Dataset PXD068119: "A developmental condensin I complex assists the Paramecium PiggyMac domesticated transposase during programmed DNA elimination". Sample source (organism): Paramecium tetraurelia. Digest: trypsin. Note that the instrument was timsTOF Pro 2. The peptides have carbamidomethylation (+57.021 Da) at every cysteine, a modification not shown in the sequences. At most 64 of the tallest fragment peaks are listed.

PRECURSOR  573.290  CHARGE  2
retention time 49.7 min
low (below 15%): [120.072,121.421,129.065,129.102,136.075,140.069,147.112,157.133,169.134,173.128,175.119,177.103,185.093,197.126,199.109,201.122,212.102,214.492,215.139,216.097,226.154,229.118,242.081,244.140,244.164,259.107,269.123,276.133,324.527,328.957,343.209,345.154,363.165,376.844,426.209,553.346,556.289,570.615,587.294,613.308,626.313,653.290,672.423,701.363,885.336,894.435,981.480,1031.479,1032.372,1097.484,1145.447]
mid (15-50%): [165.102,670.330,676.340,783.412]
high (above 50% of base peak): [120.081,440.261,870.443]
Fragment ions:
y1	175.12
y4	556.29
y5	613.31
y6	670.33
y7	783.41
y8	870.44
b2	276.13
b3	363.17
y9-NH3	981.48
b2-NH3	259.11
b3-H2O	345.15
int GA	129.07
int SL-CO	173.13
int SL	201.12
int QS	216.10
imm. F	120.08
imm. Y	136.08
Candidate peptides:
1. FQSLGGAFYR | 99%
Modifications: none; Theoretical neutral mass: 1144.5665 Da; Matched intensity: 59%; Observed mass: 1144.565 Da; Residues the ladder does not order: F1-Q2, A7-Y9